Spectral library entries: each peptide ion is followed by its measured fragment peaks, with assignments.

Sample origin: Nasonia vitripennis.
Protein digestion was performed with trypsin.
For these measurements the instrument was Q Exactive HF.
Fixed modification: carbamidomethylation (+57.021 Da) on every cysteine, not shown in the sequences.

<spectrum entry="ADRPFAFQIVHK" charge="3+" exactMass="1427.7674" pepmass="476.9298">
<mz>101.071 102.055 103.054 110.071 115.086 120.081 129.102 130.065 130.086 136.076 147.113 156.076 157.133 165.102 166.060 175.119 191.117 197.128 201.124 209.139 213.086 217.133 237.134 244.165 249.159 266.161 276.134 280.152 284.171 294.684 303.689 304.181 315.671 329.669 343.172 350.218 368.707 383.240 386.223 389.205 403.201 403.702 433.255 461.251 470.201 496.324 559.298 566.790 587.294 606.371 607.357 624.381 625.375 630.334 640.329 658.330 698.368 736.406 737.399 771.451 777.401 805.398 825.486 933.453</mz>
<intensity>9 3 2 18 2 100 23 2 9 17 14 6 4 5 4 7 3 2 2 2 2 3 10 3 3 16 6 16 29 2 2 5 6 6 7 6 5 15 3 13 3 3 4 2 3 20 7 6 22 5 18 11 4 18 4 64 4 3 2 8 8 16 3 7</intensity>
<label>"immonium Q" "" "" "immonium H" "" "immonium F" "y1-H2O" "" "y1-NH3" "" "y1" "" "" "" "" "" "" "" "" "VH-CO internal" "" "" "VH internal" "" "" "y2-H2O" "FQ internal" "" "y2" "" "" "y5-NH3++" "" "b6++" "b3" "IVH internal" "" "y3" "" "" "b7++" "" "" "" "" "y4" "a5" "" "b5" "" "y5-NH3" "y5" "" "a6" "" "b6" "" "" "" "y6" "a7" "b7" "" "b8"</label>
</spectrum>
How sure: 99%

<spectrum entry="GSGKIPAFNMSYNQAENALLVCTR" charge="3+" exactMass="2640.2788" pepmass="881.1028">
<mz>186.124 187.143 200.138 215.138 243.107 276.166 298.175 312.166 316.184 330.175 344.181 369.174 411.258 425.250 430.208 436.196 443.259 535.265 540.299 558.307 561.247 607.308 648.352 720.381 758.421 761.436 766.858 767.366 818.409 832.476 834.465 872.464 873.446 905.460 941.429 946.513 976.492 1003.500 1026.477 1053.457 1058.521 1072.515 1075.554 1075.997 1077.538 1087.520 1088.511 1090.546 1091.516 1105.534 1107.505 1129.551 1146.588 1184.542 1204.602 1253.586 1257.608 1274.646 1333.644 1368.614 1388.700 1547.766 1551.737 1638.773</mz>
<intensity>25 35 14 39 14 14 20 21 15 21 17 13 17 25 17 94 85 96 15 15 15 18 90 16 26 92 14 26 13 50 15 28 14 35 13 87 44 20 53 15 15 16 100 13 16 13 13 19 16 64 12 15 91 13 54 20 18 25 29 14 36 15 15 15</intensity>
<label>"GK internal" "" "" "" "NQ internal" "y2" "" "b4-H2O" "" "b4" "" "" "" "b5-H2O" "PAFN internal" "y3" "b5" "y4" "" "" "PAFNM internal" "" "y5" "" "b8" "y6" "" "y13-H2O++" "" "y7" "" "b9" "" "" "" "y8" "" "b10" "" "" "y9-NH3" "b11-H2O" "y9" "" "" "" "" "b11" "y19-NH3++" "" "" "y10-NH3" "y10" "" "" "b12" "y11-NH3" "y11" "" "" "y12" "" "y13" "y14"</label>
</spectrum>
How sure: 99%